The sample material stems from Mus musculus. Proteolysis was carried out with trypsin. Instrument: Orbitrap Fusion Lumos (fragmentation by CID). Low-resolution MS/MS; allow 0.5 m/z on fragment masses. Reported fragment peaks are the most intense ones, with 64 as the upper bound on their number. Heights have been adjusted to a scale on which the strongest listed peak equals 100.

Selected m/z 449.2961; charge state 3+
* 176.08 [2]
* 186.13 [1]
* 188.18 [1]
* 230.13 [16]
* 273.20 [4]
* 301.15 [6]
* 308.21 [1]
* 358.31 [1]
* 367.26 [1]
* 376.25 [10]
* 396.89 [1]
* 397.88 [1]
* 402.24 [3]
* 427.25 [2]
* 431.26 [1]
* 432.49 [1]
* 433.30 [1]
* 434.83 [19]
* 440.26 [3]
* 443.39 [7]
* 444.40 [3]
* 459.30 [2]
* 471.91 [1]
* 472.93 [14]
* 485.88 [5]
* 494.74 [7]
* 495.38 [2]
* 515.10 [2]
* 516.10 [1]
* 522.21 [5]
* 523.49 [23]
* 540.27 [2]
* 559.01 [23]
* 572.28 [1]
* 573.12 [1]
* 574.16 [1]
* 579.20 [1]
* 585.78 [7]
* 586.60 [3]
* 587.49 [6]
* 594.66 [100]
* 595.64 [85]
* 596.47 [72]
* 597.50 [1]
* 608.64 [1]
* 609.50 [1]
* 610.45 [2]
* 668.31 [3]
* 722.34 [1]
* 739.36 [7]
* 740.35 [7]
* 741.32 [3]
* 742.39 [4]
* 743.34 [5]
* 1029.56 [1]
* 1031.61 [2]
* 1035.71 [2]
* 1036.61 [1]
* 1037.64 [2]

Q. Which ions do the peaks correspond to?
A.
376.25 → y1
472.93 → y5²⁺
523.49 → y6²⁺
301.15 → b1
402.24 → b2
230.13 → b3²⁺
485.88 → b6²⁺
273.20 → a1
443.39 → precursor-H2O³⁺

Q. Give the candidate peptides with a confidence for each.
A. [TMT6plex]-ATGPGK[TMT6plex]K[TMT6plex]
How sure: 0.95

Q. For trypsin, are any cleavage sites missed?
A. No cut occurred after K6, so the count is 1.

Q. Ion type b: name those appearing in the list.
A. b1, b2, b3 and b6.

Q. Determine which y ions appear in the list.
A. y1, y5 and y6.